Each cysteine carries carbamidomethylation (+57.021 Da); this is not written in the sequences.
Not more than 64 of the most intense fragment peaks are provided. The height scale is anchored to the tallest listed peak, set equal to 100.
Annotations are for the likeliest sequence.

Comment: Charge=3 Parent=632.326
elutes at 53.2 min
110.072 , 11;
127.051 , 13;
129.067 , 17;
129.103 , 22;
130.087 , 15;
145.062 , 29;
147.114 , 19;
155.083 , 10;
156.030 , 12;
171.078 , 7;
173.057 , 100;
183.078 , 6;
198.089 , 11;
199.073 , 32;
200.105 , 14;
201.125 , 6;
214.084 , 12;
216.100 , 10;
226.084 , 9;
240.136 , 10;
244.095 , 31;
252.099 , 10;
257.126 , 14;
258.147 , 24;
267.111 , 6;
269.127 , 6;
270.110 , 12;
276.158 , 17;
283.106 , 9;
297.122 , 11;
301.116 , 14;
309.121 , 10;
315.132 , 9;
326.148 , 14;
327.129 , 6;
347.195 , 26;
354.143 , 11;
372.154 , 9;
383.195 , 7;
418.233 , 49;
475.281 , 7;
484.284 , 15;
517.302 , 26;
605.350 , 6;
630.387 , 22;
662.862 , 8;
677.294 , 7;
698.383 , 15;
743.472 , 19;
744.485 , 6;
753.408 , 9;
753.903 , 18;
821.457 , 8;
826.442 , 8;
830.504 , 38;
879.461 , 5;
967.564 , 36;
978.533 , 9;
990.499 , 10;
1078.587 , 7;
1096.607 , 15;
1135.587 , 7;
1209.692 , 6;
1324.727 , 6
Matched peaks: y1 +K at 147.114, y2 +E at 276.158, y3 +A at 347.195, y4 +A at 418.233, y5 +V at 517.302, y6 +L at 630.387, y7 +L at 743.472, y8 +S at 830.504, y9 +H at 967.564, y9++ at 484.284, y10 +E at 1096.607, y11 +L at 1209.692, y11++ at 605.350, y12 +D at 1324.727, y12++ at 662.862, y13++ +A at 698.383, y16++ +GAQ at 826.442, b2 +DG at 173.057, b3 +A at 244.095, b4 +G at 301.116, b5 +A at 372.154, y1-H2O at 129.103, y1-NH3 at 130.087, y2-H2O at 258.147, y9-H2O++ at 475.281, y10-H2O at 1078.587, y14-H2O++ at 753.408, y14-NH3++ at 753.903, b3-H2O at 226.084, b4-H2O at 283.106, b5-H2O at 354.143, a2 at 145.062, a3 at 216.100, internal GA at 129.067, internal AQ at 200.105, internal SL at 201.125, internal GAQ at 257.126, internal EH at 267.111, internal QAD at 315.132, imm. H at 110.072
Leading candidate: DGAGAQADLEHSLLVAAEK (very strong)
PTMs: none
Theoretical neutral mass: 1893.9432 Da
Intensity explained: 75%
Taxon: Homo sapiens

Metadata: The sample analysed here came from Homo sapiens. For these spectra the fragmentation method was HCD.